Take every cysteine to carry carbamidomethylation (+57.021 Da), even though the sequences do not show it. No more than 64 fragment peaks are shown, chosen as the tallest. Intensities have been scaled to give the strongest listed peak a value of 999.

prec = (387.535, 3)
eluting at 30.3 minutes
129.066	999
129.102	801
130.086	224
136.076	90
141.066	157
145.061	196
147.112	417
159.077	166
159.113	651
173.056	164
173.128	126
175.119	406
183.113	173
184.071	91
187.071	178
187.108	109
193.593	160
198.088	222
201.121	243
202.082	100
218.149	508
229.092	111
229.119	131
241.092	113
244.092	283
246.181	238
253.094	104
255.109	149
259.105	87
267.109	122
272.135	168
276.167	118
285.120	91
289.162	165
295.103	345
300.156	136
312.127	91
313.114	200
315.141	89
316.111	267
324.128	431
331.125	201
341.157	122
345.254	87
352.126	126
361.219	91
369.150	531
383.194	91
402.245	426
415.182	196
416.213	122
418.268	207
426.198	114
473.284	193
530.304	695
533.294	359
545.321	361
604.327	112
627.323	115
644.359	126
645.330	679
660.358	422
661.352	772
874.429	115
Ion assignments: 147.112 = y(1)+ +K | 218.149 = y(2)+ +A | 418.268 = y(4)+ +SI | 533.294 = y(5)+ +D | 604.327 = y(6)+ +A | 661.352 = y(7)+ +G | 129.066 = b(2)+ +AG | 129.102 = y(1)-H2O+ | 130.086 = y(1)-NH3+ | 201.121 = y(2)-NH3+ | 369.150 = b(6)-H2O+ | 184.071 = int(GGS-H2O) | 202.082 = int(GGS) | 229.092 = int(GGGG) | 244.092 = int(GAD) | 259.105 = int(GGGS) | 331.125 = int(GADS)
Peptide call: AGGGGSIGADSIAK, near certain
PTMs: none | Elemental formula: C47H81N15O19 | Calculated mass: 1159.5833 Da | Explained intensity: 38% | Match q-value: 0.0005 | Protein match: Extra-cytoplasmic Solute Receptor protein (bug, Q1LR19) | Organism: Cupriavidus metallidurans | Observed mass: 1159.583 Da

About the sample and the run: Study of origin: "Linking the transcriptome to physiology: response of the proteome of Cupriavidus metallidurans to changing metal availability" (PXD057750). The analysed material came from Cupriavidus metallidurans CH34. Experimental condition: medium: Tris-buffered mineral salt medium with sodium gluconate. Digestion of the proteins employed trypsin. Data were collected with HCD fragmentation on Orbitrap Exploris 480.